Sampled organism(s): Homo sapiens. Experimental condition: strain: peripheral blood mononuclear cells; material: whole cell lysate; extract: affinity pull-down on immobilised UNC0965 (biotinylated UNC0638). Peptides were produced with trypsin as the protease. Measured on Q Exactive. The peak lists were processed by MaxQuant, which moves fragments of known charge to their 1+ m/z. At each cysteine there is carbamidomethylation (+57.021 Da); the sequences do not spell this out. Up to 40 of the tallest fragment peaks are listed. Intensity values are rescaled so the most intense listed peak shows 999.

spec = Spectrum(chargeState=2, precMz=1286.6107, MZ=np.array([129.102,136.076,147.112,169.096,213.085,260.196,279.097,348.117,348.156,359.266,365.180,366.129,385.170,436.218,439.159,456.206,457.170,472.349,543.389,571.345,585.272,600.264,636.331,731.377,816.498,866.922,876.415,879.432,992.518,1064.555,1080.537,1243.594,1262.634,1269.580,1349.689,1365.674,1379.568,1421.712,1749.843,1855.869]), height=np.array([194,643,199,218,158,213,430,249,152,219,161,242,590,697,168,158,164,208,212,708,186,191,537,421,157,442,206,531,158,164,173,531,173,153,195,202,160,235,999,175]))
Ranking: {"SGLSEGSVTCSSASTTEDCIALVLK": 0.90}
PTMs: only the fixed ones; Elemental formula: C104H178N28O43S2; Theoretical neutral mass: 2571.2044 Da; Mass error: +1.0 ppm; Cleavages seen: 8 of 24; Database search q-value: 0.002; From protein: Lactotransferrin (LTF, P02788); Residues: 381-405; Cleavage: one end was not made by the enzyme
Labelled peaks: 129.102 y1-H2O+, 147.112 y1+, 260.196 y2+, 359.266 y3+, 456.206 b5-H2O+, 472.349 y4+, 543.389 y5+, 600.264 b7-H2O+, 816.498 y7+, 1349.689 y12+, 1855.869 y17+